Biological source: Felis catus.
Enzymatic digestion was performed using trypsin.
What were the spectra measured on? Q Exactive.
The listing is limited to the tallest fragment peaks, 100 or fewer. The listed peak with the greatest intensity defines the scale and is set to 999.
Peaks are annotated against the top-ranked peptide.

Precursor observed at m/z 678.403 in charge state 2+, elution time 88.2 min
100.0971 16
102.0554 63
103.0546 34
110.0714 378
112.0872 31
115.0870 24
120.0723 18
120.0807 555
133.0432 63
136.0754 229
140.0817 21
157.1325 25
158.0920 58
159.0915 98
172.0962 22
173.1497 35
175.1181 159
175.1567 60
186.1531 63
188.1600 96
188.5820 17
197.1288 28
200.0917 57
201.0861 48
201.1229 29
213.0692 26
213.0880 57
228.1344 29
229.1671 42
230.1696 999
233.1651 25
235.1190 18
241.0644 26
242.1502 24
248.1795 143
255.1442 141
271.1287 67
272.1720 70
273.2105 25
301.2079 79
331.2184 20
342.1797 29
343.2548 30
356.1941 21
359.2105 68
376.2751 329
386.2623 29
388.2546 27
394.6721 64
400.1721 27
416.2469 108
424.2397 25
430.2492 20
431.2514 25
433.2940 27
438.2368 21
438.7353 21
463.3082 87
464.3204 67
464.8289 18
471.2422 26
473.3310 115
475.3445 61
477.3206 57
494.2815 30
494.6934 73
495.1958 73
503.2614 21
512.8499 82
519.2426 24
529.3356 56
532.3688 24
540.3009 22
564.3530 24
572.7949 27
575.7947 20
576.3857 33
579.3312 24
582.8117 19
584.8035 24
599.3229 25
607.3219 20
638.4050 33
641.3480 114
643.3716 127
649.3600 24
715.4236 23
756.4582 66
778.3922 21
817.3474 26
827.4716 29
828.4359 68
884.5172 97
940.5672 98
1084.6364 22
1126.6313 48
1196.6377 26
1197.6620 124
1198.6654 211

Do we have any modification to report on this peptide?
Yes, the peptide bears a TMT 6/10/11-plex tag on the N-terminus.

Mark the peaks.
112.0872 is imm. R-NH3; 158.0920 is y(1)-NH3; 159.0915 is imm. W; 175.1181 is y(1); 228.1344 is y(4)-NH3(2+); 230.1696 is cleaved tag; 255.1442 is y(2)-NH3; 272.1720 is y(2); 342.1797 is y(3)-NH3; 359.2105 is y(3); 388.2546 is a(1); 416.2469 is b(1); 529.3356 is b(2); 643.3716 is b(3); 756.4582 is b(4); 827.4716 is y(7); 884.5172 is b(5); 940.5672 is y(8); 1084.6364 is b(7)

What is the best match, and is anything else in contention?
1) (tmt)-WLNIQLSPR [firm, 99%]

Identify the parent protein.
Carboxypeptidase N subunit 2 (CPN2, A0ABI7ZCT4), residues 515 to 523.